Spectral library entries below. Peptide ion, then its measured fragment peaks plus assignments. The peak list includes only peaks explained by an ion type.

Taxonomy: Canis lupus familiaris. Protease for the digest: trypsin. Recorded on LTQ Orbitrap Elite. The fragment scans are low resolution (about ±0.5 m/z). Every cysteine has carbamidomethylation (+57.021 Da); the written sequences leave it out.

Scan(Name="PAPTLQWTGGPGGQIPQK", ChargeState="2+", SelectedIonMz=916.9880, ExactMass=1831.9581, peakList={372.10: (276, "y3"), 794.39: (429, "b7"), 824.60: (410, "y8"), 832.99: (1000, "y16++"), 877.44: (310, "b8-H2O"), 881.30: (778, "y9"), 908.22: (426, "precursor-H2O++"), 938.46: (532, "y10"), 1039.55: (358, "y11"), 1225.67: (509, "y12"), 1353.67: (590, "y13"), 1461.73: (792, "b15"), 1567.75: (388, "y15"), 1664.95: (211, "y16")})
Estimated probability: 99%